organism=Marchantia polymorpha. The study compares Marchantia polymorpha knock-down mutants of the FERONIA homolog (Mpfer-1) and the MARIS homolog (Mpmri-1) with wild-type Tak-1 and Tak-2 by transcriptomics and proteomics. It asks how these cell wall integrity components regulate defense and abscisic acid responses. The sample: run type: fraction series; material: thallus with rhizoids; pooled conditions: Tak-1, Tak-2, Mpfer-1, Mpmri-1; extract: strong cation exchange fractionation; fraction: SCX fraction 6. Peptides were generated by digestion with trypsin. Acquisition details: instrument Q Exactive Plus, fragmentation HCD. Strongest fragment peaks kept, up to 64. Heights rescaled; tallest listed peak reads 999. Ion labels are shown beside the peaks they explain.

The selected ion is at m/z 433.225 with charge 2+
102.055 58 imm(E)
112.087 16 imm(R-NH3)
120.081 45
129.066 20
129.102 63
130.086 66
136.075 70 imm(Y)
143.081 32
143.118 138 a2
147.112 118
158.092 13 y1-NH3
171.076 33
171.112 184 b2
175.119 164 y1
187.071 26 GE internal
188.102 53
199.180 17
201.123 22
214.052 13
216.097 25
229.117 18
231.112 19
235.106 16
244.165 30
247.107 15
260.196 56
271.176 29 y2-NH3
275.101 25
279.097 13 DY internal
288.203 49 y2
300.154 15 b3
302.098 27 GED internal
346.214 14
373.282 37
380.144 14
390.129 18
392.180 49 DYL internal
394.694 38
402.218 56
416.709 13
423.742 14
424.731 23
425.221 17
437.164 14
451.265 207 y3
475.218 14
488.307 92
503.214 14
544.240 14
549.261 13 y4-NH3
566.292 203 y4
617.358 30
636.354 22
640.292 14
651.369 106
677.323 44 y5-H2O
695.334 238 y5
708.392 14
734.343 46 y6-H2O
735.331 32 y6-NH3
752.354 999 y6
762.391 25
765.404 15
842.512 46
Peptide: LGEDYLR (prob. 0.99)
Modifications: none | Explained intensity: 66% | Bond coverage: 6 of 6 | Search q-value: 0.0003